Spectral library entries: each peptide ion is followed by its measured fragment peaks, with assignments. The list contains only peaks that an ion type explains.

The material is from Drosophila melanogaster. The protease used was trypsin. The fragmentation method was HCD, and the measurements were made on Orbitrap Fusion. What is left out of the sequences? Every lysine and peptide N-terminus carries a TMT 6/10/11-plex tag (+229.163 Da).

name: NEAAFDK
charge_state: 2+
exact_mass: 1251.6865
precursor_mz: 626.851
peakList:
  230.170: 100  # tag ion
  376.275: 85  # y1
  877.425: 46  # b6
  473.255: 45  # b2
  615.329: 37  # b4
  544.292: 36  # b3
  344.213: 27  # b1
  780.445: 22  # y5
  638.370: 21  # y3
  445.260: 20  # a2
  709.408: 20  # y4
  491.302: 19  # y2
  762.398: 15  # b5
  618.337: 12  # precursor-NH3 2+
  909.488: 11  # y6
  316.218: 9  # a1
  516.297: 7  # a3
  587.335: 7  # a4
  734.403: 5  # a5
  617.845: 4  # precursor-H2O 2+
  891.479: 3  # y6-H2O
  860.397: 3  # b6-NH3
  359.249: 2  # y1-NH3
  120.081: 2  # Imm-F
  598.302: 2  # b4-NH3
  446.244: 1  # y6-H2O 2+
  527.265: 1  # b3-NH3
  474.276: 1  # y2-NH3
Confidence in the match: secure

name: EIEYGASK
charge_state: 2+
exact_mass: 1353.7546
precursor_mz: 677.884
peakList:
  230.170: 100  # tag ion
  359.212: 90  # b1
  601.339: 72  # b3
  754.429: 50  # y5
  591.366: 46  # y4
  472.296: 38  # b2
  331.217: 35  # a1
  883.472: 34  # y6
  463.307: 32  # y2
  821.424: 28  # b5
  996.557: 28  # y7
  376.275: 26  # y1
  764.402: 24  # b4
  892.461: 21  # b6
  444.301: 19  # a2
  573.344: 16  # a3
  534.344: 15  # y3
  736.408: 12  # a4
  979.493: 10  # b7
  668.879: 10  # precursor-H2O 2+
  865.463: 9  # y6-H2O
  864.466: 8  # a6
  951.499: 3  # a7
  243.134: 3  # int(IE)
  961.482: 2  # b7-H2O
  136.076: 2  # Imm-Y
  215.139: 2  # int(IE-CO)
  292.129: 1  # int(YGA)
Confidence in the match: secure

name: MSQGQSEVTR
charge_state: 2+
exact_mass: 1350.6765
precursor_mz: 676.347
peakList:
  230.171: 100  # tag ion
  175.120: 64  # y1
  361.212: 38  # b1
  333.217: 31  # a1
  375.236: 30  # y3
  259.141: 29  # y2-NH3
  576.305: 21  # b3
  977.462: 21  # b7
  448.245: 20  # b2
  761.386: 19  # b5
  991.487: 19  # y9
  633.326: 17  # b4
  158.093: 15  # y1-NH3
  776.394: 13  # y7
  667.841: 12  # precursor-NH3 2+
  276.168: 12  # y2
  667.344: 12  # precursor-H2O 2+
  848.419: 9  # b6
  217.083: 9  # int(SE)
  201.124: 7  # int(VT)
  358.210: 7  # y3-NH3
  733.391: 7  # a5
  548.309: 7  # a3
  216.099: 7  # int(SQ)
  591.313: 7  # y5
  420.250: 7  # a2
  949.467: 6  # a7
  199.072: 6  # int(SE-H2O)
  186.088: 6  # int(QG)
  504.280: 5  # y4
  1076.532: 5  # b8
  904.454: 5  # y8
  830.408: 5  # b6-H2O
  273.120: 4  # int(SQG)
  401.180: 3  # int(SQGQ)
  255.110: 3  # int(SQG-H2O)
  198.088: 3  # int(SQ-H2O)
  316.151: 3  # int(SEV)
  820.424: 3  # a6
  959.452: 3  # b7-H2O
  430.234: 3  # b2-H2O
  719.372: 3  # y6
  173.129: 3  # int(VT-CO)
  558.294: 2  # b3-H2O
  157.109: 2  # y1-H2O
  183.113: 2  # int(VT-H2O)
  402.164: 2  # int(GQSE)
  887.427: 2  # y8-NH3
  960.438: 2  # b7-NH3
  314.147: 2  # int(QGQ)
  189.088: 2  # int(SE-CO)
  1048.537: 2  # a8
  759.367: 2  # y7-NH3
  417.200: 2  # int(SEVT)
  616.299: 1  # b4-NH3
Confidence in the match: secure